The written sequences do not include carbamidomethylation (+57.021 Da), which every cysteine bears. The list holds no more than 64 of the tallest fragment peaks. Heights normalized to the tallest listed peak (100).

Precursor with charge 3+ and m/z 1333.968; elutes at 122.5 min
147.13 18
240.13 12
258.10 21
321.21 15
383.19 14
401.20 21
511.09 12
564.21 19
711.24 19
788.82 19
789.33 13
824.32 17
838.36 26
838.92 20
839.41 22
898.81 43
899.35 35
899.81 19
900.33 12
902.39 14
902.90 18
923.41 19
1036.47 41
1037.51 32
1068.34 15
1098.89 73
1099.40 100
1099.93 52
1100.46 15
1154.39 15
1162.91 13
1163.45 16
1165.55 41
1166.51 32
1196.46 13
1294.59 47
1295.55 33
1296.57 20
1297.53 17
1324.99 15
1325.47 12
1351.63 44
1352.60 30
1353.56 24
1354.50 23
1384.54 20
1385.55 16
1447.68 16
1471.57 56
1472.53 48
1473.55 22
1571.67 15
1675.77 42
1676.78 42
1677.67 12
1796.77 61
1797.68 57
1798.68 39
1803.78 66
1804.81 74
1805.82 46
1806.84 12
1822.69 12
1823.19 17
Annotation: 147.13 = y1+; 321.21 = y3+; 564.21 = y5+; 711.24 = y6+; 824.32 = y7+; 1068.34 = y9+; 1196.46 = y10+; 1297.53 = y11+; 1384.54 = y12+; 1471.57 = y13+; 1796.77 = y16+; 898.81 = y16++; 1099.40 = y20++; 1163.45 = y21++; 1324.99 = y24++; 1822.69 = y33++; 258.10 = b2+; 923.41 = b8+; 1036.47 = b9+; 1165.55 = b10+; 1294.59 = b11+; 1351.63 = b12+; 788.82 = b14++; 1675.77 = b15+; 838.36 = b15++; 1803.78 = b16+; 902.90 = b16++; 240.13 = b2-H2O+; 1037.51 = b9+ M+1; 1166.51 = b10+ M+1; 1295.55 = b11+ M+1; 1352.60 = b12+ M+1; 1385.55 = y12+ M+1; 1472.53 = y13+ M+1; 1676.78 = b15+ M+1; 1797.68 = y16+ M+1; 1804.81 = b16+ M+1
Proposed peptide: EQVPARELLEEGPQVQPSSEPEVSSTQEDLFDQSSK
Conf.: very strong
PTMs: none | Theoretical neutral mass: 3998.8869 Da | Share of listed intensity explained: 67% | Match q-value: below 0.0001 | Residues whose order the peaks leave open: E1-Q2, P4-L8, P13-Q14, P17-E20, P21-V23, E28-D29, D32-Q33

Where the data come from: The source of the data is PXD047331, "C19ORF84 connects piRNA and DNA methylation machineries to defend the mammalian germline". Sampled organism(s): Mus musculus. The proteins were cleaved with trypsin. MS/MS on Orbitrap Fusion Lumos, fragmentation by HCD. Fragment m/z values are accurate only to about 0.5.